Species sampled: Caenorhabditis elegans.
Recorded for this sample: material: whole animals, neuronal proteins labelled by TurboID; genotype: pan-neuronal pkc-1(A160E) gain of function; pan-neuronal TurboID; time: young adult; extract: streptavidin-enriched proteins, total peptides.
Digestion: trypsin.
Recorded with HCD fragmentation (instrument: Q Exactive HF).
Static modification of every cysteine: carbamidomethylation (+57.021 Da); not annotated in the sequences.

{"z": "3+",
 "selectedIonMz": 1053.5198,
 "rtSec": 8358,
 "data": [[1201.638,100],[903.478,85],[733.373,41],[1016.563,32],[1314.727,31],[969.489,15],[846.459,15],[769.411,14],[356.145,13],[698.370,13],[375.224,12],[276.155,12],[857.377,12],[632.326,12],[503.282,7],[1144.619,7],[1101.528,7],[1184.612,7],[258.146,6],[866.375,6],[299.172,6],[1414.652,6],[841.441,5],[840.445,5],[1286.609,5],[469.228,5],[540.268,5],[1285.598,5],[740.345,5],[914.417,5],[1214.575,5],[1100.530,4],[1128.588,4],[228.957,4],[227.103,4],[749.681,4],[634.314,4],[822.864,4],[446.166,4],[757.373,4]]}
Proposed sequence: KTPEEIAAEMNAEDDSLIGQLGLTEQVEK
Posterior probability: 99%
Modifications: none; Molecular formula: C133H220N34O52S; Calculated mass: 3157.5337 Da; Precursor error: +1.2 ppm; Share of listed intensity explained: 90%; Bonds covered: 21 of 28; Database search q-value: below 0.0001; Organism: Caenorhabditis elegans; Measured neutral mass: 3157.538 Da
Fragment ions:
227.103	int(PE)
258.146	y_2-18
276.155	y_2
299.172	int(IGQ)
356.145	int(PEE)
375.224	y_3
469.228	int(PEEI)
503.282	y_4
540.268	int(PEEIA)
632.326	y_5
698.370	b_6
733.373	y_6
769.411	b_7
822.864	b_15(2+)
840.445	b_8
841.441	b_8 iso1
846.459	y_7
866.375	b_16(2+)
903.478	y_8
969.489	b_9
1016.563	y_9
1100.530	b_10
1144.619	y_10
1184.612	y_11-17
1201.638	y_11
1214.575	b_11
1285.598	b_12
1286.609	b_12 iso1
1314.727	y_12
1414.652	b_13